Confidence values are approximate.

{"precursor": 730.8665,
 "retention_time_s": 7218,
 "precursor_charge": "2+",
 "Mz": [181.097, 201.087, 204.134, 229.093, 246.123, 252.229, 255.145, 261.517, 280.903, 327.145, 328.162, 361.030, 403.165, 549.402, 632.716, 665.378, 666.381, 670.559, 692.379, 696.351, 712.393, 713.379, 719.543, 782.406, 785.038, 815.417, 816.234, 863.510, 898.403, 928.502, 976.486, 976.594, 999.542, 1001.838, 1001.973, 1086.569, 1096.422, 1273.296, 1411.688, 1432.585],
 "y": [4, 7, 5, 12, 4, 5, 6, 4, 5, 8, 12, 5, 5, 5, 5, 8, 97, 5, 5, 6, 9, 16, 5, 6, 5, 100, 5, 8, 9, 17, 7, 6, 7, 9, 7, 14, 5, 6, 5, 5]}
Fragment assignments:
y(2)-17 255.145
y(8) 815.417
y(9) 928.502
y(10) 999.542
y(11) 1086.569
Best candidate: TSWSALPGGAFNPR
How sure: 90%
Runners-up: -
Modified residues: none
Calculated monoisotopic mass: 1459.7208 Da
Error: -1.6 ppm
Bonds covered: 4 of 13
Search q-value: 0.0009

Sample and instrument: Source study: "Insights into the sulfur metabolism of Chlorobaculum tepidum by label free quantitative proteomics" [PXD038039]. The sample material stems from Chlorobaculum tepidum TLS. Peptides were produced with trypsin as the protease. Spectra were acquired by HCD fragmentation.